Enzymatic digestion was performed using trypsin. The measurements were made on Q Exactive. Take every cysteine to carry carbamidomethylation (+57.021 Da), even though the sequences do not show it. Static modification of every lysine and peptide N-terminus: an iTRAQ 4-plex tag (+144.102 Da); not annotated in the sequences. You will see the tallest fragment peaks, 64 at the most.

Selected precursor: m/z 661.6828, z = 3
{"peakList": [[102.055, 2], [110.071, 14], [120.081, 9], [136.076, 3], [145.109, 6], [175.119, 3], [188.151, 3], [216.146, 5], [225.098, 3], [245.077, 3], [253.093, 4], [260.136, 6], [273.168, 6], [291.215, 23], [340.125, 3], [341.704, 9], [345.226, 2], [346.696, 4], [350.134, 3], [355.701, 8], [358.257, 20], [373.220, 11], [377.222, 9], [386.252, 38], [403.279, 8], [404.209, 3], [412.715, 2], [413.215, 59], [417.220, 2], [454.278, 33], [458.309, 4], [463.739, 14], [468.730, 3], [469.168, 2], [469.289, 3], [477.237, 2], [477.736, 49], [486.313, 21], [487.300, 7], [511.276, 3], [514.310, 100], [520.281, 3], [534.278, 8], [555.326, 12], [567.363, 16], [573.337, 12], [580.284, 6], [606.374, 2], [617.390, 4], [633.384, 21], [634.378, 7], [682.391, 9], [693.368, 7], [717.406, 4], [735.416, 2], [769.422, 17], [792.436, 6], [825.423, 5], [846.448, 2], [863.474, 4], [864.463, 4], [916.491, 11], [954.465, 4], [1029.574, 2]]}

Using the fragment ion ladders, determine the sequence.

Precursor record: m/z 661.6828 | charge 3+ | neutral mass 1982.027 Da.

We read the y series from the C-terminus, starting from water plus a proton (19.018):
y1 291.215: +272.197 = K(+144.10)
y2 454.278: +163.063 = Y
y3 567.363: +113.085 = L/I
y4 682.391: +115.028 = D
y5 769.422: +87.031 = S
y6 916.491: +147.069 = F
y7 1029.574: +113.083 = L/I
From the final y ion to the full peptide (MH+): 953.46 = residues left unassigned

Reading the b ions from the N-terminus, with a proton (1.007) as the start:
b1 260.136: +259.129 = D with the terminal +144.10
b2 373.220: +113.084 = L/I
b4 573.337: +200.117 = maybe L/I + S, or T + V; order not shown
b6 825.423: +252.086 = maybe D + H; order not shown
b7 954.465: +129.042 = E

These singly charged ions give only part of the sequence: DL<200.117><252.086>ELFSDLYK. L = Leu or Ile.

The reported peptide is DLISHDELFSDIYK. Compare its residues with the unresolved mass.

IS weighs 200.116, for the gap of 200.117.
HD weighs 252.086, for the gap of 252.086.
Total: 1982.024 Da calculated, 1982.027 Da from the precursor.

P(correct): 99%
Fragment ions: b6^2 (413.215); b7^2 (477.736); y2 (454.278); y1 (291.215); y5 (769.422); y3 (567.363); imm H (110.071); b4 (573.337); b4-H2O (555.326); y6 (916.491); b2 (373.220); y4 (682.391); imm F (120.081); b5^2 (355.701); b8^2 (534.278); b1 (260.136); intact tag (145.109); b6 (825.423); b7 (954.465); int HD (253.093); b5-H2O^2 (346.696); a3 (458.309); b7-H2O^2 (468.730); int FSD (350.134); imm Y (136.076); int SHD (340.125); int DE (245.077); b6-H2O^2 (404.209); int SH (225.098); y7 (1029.574); int SHDE (469.168); imm E (102.055); a2 (345.226); int ELFS (477.237)